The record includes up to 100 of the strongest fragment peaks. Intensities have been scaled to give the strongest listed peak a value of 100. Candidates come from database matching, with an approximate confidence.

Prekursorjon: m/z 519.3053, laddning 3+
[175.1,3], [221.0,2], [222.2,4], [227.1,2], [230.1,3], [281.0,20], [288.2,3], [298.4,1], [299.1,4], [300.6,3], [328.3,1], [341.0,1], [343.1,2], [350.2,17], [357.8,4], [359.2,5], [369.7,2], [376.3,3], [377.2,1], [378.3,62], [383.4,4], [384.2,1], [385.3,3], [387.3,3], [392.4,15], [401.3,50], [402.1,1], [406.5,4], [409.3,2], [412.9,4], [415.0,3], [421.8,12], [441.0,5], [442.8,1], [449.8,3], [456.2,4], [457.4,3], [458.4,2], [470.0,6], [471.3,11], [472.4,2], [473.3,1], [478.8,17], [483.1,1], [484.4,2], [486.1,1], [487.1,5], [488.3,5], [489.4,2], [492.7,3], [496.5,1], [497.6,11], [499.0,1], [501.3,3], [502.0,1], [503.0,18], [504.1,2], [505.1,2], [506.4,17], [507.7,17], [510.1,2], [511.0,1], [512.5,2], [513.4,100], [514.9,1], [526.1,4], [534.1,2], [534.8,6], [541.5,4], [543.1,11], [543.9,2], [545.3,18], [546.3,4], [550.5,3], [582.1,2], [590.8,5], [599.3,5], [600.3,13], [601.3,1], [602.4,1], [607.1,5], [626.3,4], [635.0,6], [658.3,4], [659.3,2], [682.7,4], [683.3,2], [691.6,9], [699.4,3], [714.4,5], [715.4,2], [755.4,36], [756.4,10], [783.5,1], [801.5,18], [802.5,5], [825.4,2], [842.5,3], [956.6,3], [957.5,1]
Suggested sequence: K(tmt)LENSPLGEALR
Match confidence: 98%
Mods: a TMT 6/10/11-plex tag on K1; Molecular formula: C65[13C]4H119N18[15N]O21; Calculated mass: 1554.8932 Da; Precursor error: +0.5 ppm; Intensity explained: 65%; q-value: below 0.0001; Protein: OCIA domain-containing protein 1 (OCIAD1, Q9NX40); Taxon: Homo sapiens; Measured neutral mass: 1554.894 Da
Ions assigned: y1 = 175.1 | y2 = 288.2 | b4++ = 357.8 | y3 = 359.2 | y7++ = 378.3 | b5++ = 401.3 | y8++ = 421.8 | b6++ = 449.8 | b2 = 471.3 | b2 M+1 = 472.4 | y9++ = 478.8 | y4 = 488.3 | y4 M+1 = 489.4 | b7-H2O++ = 497.6 | b7++ = 506.4 | p-H2O+++ = 513.4 | y10++ = 543.1 | y5 = 545.3 | y5 M+1 = 546.3 | b9++ = 599.3 | b3 = 600.3 | b3 M+1 = 601.3 | b10++ = 635.0 | y6 = 658.3 | y6 M+1 = 659.3 | b11++ = 691.6 | b4 = 714.4 | b4 M+1 = 715.4 | y7 = 755.4 | y7 M+1 = 756.4 | b5 = 801.5 | b5 M+1 = 802.5 | y8 = 842.5 | y9 = 956.6 | y9 M+1 = 957.5

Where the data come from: organism=Homo sapiens. Recorded for this sample: strain: SH-SY5Y; material: cell lysate; extract: streptavidin enrichment of probe-labelled proteins. Digested with trypsin. Run on Orbitrap Fusion Lumos, fragmented with CID. Low-resolution MS/MS; allow 0.5 m/z on fragment masses.